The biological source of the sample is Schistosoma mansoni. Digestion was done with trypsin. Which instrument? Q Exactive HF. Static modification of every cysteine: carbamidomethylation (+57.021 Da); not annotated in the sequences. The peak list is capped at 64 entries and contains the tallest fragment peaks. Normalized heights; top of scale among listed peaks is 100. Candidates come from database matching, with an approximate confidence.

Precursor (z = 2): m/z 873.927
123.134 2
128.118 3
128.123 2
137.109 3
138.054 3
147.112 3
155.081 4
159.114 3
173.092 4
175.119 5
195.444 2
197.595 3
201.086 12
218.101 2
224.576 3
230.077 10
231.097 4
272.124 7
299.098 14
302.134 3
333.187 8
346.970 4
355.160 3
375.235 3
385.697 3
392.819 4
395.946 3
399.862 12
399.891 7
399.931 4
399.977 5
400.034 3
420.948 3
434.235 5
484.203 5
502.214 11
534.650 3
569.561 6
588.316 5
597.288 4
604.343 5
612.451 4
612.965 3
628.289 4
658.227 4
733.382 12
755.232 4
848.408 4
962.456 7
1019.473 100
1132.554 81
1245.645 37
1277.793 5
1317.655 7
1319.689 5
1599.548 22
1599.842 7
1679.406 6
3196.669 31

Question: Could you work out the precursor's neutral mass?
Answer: 1745.839 Da, from (m/z − 1.00728) × 2.

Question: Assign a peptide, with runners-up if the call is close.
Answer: AEATEIIGNDEAVTGTR
Conf.: near certain

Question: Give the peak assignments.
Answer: y1 +R 175.12 | y3 +GT 333.19 | y4 +T 434.24 | y6 +AV 604.34 | y7 +E 733.38 | y8 +D 848.41 | y9 +N 962.46 | y10 +G 1019.47 | y11 +I 1132.55 | y12 +I 1245.65 | b2 +AE 201.09 | b3 +A 272.12 | b5 +TE 502.21 | b4-H2O 355.16 | b5-H2O 484.20 | b6-H2O 597.29 | a2 173.09 | internal ND 230.08 | internal TE 231.10 | internal EAT 302.13

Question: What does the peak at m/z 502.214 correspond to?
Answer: m/z 502.214: b5, the first 5 residues (AEATE), charge 1+.

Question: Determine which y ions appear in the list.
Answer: y1, y3, y4, y6, y7, y8, y9, y10, y11 and y12.

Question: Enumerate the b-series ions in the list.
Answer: b2, b3 and b5.

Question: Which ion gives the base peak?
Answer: The annotation at m/z 1019.473 is y10, which stands for the last 10 residues (GNDEAVTGTR), charge 1+.